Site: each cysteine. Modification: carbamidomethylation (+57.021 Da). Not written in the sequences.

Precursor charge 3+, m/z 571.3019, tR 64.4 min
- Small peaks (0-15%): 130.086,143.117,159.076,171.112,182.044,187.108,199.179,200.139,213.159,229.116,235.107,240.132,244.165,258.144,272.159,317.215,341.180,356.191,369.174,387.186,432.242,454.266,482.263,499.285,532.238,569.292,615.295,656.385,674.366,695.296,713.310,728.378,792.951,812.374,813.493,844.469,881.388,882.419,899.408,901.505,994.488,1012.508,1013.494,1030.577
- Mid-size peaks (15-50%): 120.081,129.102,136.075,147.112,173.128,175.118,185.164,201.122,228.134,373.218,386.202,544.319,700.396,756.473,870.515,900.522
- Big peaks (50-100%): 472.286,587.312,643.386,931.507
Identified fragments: y(1) 175.12, y(3) 373.22, y(4) 472.29, y(5) 587.31, y(6) 700.40, b(2) 258.14, b(3) 387.19, b(5) 713.31, b(6) 812.37, b(7) 899.41, y(3)-NH3 356.19, y(4)-NH3²⁺ 228.13, b(2)-H2O 240.13, b(3)-H2O 369.17, b(4)-H2O 532.24, b(5)-H2O 695.30, b(8)-H2O 994.49, int. SL-CO 173.13, int. VS 187.11, int. SL 201.12, int. ID 229.12, Imm-Y 136.08
Peptide call: EKEYYVSLIDVPTR [99%]
Modified residues: none
Theoretical neutral mass: 1710.8829 Da
Mass error: +0.6 ppm
Share of listed intensity explained: 44%
Backbone bonds with an ion: 10 of 13
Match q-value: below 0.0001
Species: Nasonia vitripennis
Observed mass: 1710.884 Da
Residues the ladder does not order: E1-K2, P12-T13
Further peaks fit a co-eluting peptide: TGINIVANALR [z=2] - b(2) 159.08, b(3) 272.16, b(4) 386.20, b(5) 499.29, y(5) 544.32, y(6) 643.39, y(7) 756.47, y(8) 870.52

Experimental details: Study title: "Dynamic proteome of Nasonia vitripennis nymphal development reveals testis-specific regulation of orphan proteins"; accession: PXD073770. Species: Nasonia vitripennis. Proteomic profiling of heads, legs and testes of Nasonia vitripennis males across four successive pupal stages (white, red-eyed white, bicolor, black nymph), with a focus on testis differentiation. Each tissue and stage was sampled as three independent pools of 64 wasps. Protease: trypsin. MS/MS acquired on Q Exactive HF.